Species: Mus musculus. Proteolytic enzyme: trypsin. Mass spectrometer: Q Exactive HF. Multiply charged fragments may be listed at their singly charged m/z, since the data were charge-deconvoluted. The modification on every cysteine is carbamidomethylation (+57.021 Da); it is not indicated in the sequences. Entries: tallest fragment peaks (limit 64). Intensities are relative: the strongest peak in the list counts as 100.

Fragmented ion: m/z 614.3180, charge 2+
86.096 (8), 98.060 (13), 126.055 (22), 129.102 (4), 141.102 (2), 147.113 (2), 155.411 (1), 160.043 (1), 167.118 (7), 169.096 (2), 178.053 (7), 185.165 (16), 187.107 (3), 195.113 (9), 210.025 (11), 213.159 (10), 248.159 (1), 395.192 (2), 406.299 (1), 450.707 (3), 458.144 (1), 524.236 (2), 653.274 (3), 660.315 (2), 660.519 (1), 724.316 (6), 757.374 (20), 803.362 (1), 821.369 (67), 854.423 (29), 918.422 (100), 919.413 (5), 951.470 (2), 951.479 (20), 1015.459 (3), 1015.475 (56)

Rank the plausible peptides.
VLPPPAEEM(ox)TK
Match probability: 0.99
Other contenders: none close

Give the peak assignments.
86.096: Imm-L/I; 129.102: y1-H2O; 141.102: internal-PA-CO; 147.113: y1; 167.118: internal-PP-CO; 169.096: internal-PA; 185.165: a2; 195.113: internal-PP; 213.159: b2; 248.159: y2; 395.192: y3; 450.707: y8-H2O++; 524.236: y4; 653.274: y5; 660.315: y6-CH4SO; 724.316: y6; 757.374: y7-CH4SO; 803.362: y7-H2O; 821.369: y7; 854.423: y8-CH4SO; 918.422: y8; 951.479: y9-CH4SO; 1015.475: y9

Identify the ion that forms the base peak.
m/z 918.422 = y8; the last 8 residues (PPAEEMTK), charge 1+.